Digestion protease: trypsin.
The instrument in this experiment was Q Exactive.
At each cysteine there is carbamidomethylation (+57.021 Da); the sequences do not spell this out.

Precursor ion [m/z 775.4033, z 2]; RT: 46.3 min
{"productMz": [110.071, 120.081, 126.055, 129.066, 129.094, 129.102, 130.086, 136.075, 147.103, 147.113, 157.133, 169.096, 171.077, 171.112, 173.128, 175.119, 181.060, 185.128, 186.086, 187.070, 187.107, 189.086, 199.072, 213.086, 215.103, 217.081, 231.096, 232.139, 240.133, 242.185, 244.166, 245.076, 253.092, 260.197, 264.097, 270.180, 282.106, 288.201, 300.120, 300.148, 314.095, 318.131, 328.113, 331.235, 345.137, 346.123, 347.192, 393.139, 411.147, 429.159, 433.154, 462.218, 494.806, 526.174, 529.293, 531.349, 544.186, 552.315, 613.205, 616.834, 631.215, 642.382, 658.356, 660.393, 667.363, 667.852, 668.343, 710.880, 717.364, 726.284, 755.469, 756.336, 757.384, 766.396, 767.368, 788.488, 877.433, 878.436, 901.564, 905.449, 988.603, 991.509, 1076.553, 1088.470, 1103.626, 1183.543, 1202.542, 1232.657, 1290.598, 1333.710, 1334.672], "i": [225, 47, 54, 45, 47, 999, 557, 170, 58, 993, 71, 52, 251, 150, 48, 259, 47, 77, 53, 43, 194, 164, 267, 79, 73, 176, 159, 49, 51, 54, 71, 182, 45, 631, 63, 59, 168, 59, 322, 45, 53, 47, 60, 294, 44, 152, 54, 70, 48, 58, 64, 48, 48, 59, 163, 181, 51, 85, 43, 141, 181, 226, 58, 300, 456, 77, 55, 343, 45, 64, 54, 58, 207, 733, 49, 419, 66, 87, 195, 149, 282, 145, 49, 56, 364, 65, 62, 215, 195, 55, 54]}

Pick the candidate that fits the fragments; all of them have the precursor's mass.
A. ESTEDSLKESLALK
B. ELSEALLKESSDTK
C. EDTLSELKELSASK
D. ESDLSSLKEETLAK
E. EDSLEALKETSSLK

Answer: A

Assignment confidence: 0.99
Peak identities: y1 +K at 147.113 | y2 +L at 260.197 | y3 +A at 331.235 | y5 +SL at 531.349 | y6 +E at 660.393 | y7 +K at 788.488 | y8 +L at 901.564 | y9 +S at 988.603 | y9++ at 494.806 | y10 +D at 1103.626 | y10++ at 552.315 | y11 +E at 1232.657 | y11++ at 616.834 | y12 +T at 1333.710 | y12++ at 667.363 | y13++ +S at 710.880 | b2 +ES at 217.081 | b3 +T at 318.131 | b12 at 1290.598 | y1-H2O at 129.102 | y1-NH3 at 130.086 | y2-H2O at 242.185 | y6-H2O at 642.382 | y12-H2O++ at 658.356 | b2-H2O at 199.072 | b3-H2O at 300.120 | b4-H2O at 429.159 | b5-H2O at 544.186 | b6-H2O at 631.215 | b10-H2O at 1088.470 | b11-NH3 at 1202.542 | a2 at 189.086 | parent-H2O++ at 766.396 | internal-LA-CO at 157.133 | internal-LA at 185.128 | internal-TE-H2O at 213.086 | internal-TE at 231.096 | internal-ED at 245.076 | internal-TED-H2O at 328.113 | internal-TED at 346.123 | internal-STED at 433.154